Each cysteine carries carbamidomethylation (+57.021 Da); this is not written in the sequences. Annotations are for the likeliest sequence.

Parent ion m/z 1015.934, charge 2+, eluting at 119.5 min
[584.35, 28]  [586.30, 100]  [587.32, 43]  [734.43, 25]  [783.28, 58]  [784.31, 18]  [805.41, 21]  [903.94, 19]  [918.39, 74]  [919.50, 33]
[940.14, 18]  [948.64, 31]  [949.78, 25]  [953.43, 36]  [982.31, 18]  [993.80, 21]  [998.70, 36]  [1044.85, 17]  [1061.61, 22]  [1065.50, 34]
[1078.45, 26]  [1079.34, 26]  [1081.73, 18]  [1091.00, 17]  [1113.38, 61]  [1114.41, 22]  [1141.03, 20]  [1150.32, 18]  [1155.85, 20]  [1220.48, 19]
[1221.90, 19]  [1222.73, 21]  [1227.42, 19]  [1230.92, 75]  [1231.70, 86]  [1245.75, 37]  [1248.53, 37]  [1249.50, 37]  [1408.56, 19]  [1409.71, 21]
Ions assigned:
b9 918.39
y10 1113.38
y7 783.28
b12 1248.53
y9 953.43
b9 iso1 919.50
b10 1078.45
b7 734.43
y10 iso1 1114.41
b13 iso1 1409.71
b8 805.41
b13 1408.56
y7 iso1 784.31
Matches: {"VPSSYAEALCGLCGNFNGD": "probable"}
Formula: C85H127N23O31S2; Monoisotopic mass: 2029.8510 Da; Explained intensity: 35%; Bonds covered: 6 of 18; Observed mass: 2029.853 Da

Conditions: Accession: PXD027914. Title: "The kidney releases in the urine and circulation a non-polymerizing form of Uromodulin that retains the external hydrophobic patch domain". The sample was obtained from Homo sapiens. Recorded for this sample: method: Orbitrap Fusion Lumos, trypsin digest, CID. The enzyme used for digestion was trypsin. The peptide ions were fragmented by CID. Fragment tolerance: 0.5 m/z.